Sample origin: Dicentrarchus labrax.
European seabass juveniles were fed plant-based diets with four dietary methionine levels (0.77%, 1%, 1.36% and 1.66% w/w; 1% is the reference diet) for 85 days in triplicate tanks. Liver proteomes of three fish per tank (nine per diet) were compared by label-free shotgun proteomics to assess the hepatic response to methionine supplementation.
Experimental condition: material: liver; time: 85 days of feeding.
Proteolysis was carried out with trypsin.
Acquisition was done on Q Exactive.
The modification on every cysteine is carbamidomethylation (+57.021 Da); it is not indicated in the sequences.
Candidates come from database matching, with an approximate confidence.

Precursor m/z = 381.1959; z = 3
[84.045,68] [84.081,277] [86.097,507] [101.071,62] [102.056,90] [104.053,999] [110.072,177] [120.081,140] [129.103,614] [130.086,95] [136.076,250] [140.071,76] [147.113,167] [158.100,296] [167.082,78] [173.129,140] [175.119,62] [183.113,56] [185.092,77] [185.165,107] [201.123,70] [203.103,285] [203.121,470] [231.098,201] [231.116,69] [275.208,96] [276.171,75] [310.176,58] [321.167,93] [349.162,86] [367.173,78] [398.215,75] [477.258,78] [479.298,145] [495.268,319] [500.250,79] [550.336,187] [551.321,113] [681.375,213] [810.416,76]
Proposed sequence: MVTEMAGFKK
Match confidence: very high
Modifications: none
Molecular formula: C50H84N12O14S2
Matched intensity: 51%
Cleavages seen: 7 of 9
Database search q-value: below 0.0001
Protein's organism: Dicentrarchus labrax
Observed mass: 1140.566 Da
Residues whose order the peaks leave open: M1-V2, G7-F8
Peak annotations: 147.113 y(1); 275.208 y(2); 479.298 y(4); 550.336 y(5); 681.375 y(6); 810.416 y(7); 231.116 b(2); 129.103 y(1)-H2O; 130.086 y(1)-NH3; 203.121 a(2); 84.045 immonium E-H2O; 84.081 immonium K-NH3; 102.056 immonium E; 104.053 immonium M; 120.081 immonium F